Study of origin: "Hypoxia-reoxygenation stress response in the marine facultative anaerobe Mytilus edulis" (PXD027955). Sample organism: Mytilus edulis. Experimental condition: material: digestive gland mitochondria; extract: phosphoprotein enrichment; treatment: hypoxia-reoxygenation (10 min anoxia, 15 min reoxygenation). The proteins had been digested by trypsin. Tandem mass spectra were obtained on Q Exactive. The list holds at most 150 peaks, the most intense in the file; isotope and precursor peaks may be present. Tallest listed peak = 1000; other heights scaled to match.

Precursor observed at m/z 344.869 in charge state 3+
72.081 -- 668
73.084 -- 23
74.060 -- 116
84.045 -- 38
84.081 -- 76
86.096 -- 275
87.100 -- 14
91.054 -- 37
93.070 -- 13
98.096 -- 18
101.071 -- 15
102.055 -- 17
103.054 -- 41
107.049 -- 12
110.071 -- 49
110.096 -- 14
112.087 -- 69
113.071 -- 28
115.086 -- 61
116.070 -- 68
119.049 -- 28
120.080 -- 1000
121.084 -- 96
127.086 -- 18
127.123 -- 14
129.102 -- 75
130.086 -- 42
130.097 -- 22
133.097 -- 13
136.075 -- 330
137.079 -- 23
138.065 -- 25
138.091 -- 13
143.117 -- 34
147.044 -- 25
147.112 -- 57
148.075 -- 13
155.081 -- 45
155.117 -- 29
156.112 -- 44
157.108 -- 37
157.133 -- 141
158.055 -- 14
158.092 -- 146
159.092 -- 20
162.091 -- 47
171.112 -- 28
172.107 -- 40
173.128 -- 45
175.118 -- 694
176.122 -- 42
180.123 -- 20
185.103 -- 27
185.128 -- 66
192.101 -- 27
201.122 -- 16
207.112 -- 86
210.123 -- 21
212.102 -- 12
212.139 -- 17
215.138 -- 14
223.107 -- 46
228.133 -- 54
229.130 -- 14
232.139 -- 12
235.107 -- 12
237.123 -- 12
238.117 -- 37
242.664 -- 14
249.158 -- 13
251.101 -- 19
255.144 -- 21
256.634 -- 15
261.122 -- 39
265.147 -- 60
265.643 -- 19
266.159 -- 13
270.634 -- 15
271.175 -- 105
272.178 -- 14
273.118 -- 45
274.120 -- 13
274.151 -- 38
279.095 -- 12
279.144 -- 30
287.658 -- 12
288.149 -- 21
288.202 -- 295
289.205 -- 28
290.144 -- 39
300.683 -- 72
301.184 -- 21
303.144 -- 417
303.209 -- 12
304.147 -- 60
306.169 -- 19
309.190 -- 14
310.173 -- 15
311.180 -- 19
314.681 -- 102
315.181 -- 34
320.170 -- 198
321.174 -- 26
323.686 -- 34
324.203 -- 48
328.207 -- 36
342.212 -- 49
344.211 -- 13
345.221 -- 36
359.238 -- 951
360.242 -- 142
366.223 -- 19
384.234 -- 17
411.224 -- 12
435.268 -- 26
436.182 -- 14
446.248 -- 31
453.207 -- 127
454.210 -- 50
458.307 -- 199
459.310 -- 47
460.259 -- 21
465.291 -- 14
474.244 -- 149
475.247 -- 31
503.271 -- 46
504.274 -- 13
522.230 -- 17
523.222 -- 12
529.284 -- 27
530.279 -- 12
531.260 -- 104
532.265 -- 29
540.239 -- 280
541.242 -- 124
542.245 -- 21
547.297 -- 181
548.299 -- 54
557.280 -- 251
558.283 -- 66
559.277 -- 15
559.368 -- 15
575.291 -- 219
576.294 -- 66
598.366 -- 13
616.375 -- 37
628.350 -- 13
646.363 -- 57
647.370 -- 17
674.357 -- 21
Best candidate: YRPGTVALR
Match confidence: 99%
Also possible: none
Modified residues: none | Chemical formula: C46H77N15O12 | Calculated mass: 1031.5876 Da | Explained intensity: 61% | Bonds covered: 8 of 8
Fragment annotation:
y3: 359.238
y1: 175.118
immonium V: 72.081
b2-NH3: 303.144
immonium Y: 136.075
y2: 288.202
immonium L/I: 86.096
b5-H2O: 557.280
b5: 575.291
y4: 458.307
b2: 320.170
a5: 547.297
b4: 474.244
y1-NH3: 158.092
y3 isotope: 360.242
int AL-CO: 157.133
immonium T: 74.060
y2-NH3: 271.175
immonium R-NH3: 112.087
b5-H2O isotope: 558.283
int AL: 185.128
b5 isotope: 576.294
b2-NH3 isotope: 304.147
a6: 646.363
a5 isotope: 548.299
y3-NH3: 342.212
y4 isotope: 459.310
int TV-CO: 173.128
int PG: 155.081
y1 isotope: 176.122
y1-H2O: 157.108
y6: 616.375
int VA-CO: 143.117
a4: 446.248
b4 isotope: 475.247
b5-H2O++: 279.144
y2 isotope: 289.205
int VA: 171.112
b2 isotope: 321.174
y8++: 435.268
immonium V isotope: 73.084
immonium Y isotope: 137.079
b5++: 288.149
b6: 674.357
y3++: 180.123
int RPG: 311.180
int PG-CO: 127.086
a6 isotope: 647.370
int TV: 201.122
y2-NH3 isotope: 272.178
immonium L/I isotope: 87.100
y6-H2O: 598.366